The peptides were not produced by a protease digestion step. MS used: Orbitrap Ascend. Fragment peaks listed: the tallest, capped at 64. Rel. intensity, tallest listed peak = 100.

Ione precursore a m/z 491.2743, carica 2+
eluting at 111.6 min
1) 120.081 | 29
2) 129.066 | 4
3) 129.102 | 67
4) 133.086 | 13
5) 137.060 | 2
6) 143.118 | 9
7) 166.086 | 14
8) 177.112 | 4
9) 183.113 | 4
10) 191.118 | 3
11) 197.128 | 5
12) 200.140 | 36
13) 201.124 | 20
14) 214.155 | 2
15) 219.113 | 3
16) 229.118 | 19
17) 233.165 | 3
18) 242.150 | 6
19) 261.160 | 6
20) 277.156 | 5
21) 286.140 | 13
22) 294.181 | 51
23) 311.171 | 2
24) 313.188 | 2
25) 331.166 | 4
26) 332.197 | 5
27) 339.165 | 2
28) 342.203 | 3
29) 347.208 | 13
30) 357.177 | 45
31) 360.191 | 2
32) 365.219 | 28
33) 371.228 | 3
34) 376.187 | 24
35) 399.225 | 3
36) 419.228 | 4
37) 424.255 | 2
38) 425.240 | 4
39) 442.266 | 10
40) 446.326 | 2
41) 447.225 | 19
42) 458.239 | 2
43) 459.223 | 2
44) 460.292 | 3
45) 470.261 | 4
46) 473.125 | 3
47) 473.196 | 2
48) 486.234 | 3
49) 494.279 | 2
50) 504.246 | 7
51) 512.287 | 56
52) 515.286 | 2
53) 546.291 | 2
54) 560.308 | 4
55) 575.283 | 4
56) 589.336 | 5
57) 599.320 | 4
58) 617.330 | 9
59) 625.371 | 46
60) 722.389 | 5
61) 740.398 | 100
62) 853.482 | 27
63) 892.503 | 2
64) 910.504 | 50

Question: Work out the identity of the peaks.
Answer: 166.086 is y1 +F, 294.181 is y2 +K, 365.219 is y3 +A, 512.287 is y4 +F, 625.371 is y5 +I, 313.188 is y5++, 740.398 is y6 +D, 853.482 is y7 +L, 910.504 is y8 +G, 129.066 is b2 +AG, 242.150 is b3 +L, 357.177 is b4 +D, 470.261 is b5 +I, 617.330 is b6 +F, 277.156 is y2-NH3, 347.208 is y3-H2O, 494.279 is y4-H2O, 722.389 is y6-H2O, 339.165 is b4-H2O, 599.320 is b6-H2O, 214.155 is a3, 442.266 is a5, 589.336 is a6, 191.118 is internal-FA-CO, 200.140 is internal-AK, 201.124 is internal-LD-CO, 219.113 is internal-FA, 229.118 is internal-LD, 233.165 is internal-IF-CO, 261.160 is internal-IF, 286.140 is internal-GLD, 332.197 is internal-IFA, 342.203 is internal-LDI, 376.187 is internal-DIF, 399.225 is internal-GLDI, 447.225 is internal-DIFA, 460.292 is internal-IFAK, 120.081 is F immonium

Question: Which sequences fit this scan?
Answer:
#1 AGLDIFAKF	0.99

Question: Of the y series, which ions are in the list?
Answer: y1, y2, y3, y4, y5, y6, y7 and y8.

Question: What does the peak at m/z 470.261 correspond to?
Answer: m/z 470.261 = b5; the first 5 residues (AGLDI), charge 1+.

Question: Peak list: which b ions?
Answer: b2, b3, b4, b5 and b6.